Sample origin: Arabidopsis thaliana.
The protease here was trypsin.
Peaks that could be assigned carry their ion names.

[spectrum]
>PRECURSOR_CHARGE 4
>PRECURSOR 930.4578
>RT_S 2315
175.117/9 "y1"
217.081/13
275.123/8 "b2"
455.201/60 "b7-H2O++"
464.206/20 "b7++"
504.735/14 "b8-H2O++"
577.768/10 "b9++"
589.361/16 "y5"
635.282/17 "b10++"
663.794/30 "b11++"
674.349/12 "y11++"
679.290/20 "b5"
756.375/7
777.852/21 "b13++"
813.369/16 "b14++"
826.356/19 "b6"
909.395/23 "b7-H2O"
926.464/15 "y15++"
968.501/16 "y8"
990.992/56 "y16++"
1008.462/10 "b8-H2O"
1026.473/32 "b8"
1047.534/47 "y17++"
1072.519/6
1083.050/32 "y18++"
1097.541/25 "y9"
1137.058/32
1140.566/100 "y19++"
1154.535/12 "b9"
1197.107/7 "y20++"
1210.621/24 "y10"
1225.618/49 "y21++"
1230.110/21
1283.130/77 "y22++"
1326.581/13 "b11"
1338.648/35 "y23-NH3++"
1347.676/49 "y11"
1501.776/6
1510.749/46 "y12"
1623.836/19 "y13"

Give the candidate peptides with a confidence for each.
HHEFQFTVQDGIDAIEEVIYHIETYDVTTIR
Conf.: almost certain

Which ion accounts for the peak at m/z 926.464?
m/z 926.464 corresponds to y15++, i.e. the last 15 residues (EVIYHIETYDVTTIR), charge 2+.

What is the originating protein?
Asparagine synthetase [glutamine-hydrolyzing] 2 (ASN2, Q9LV77), residues 289 to 319 (not unique: other genes encoding it, 1).

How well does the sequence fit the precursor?
Expected m/z 930.4561; deviation +1.9 ppm.

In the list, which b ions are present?
b2, b5, b6, b7, b8, b9, b10, b11, b13 and b14.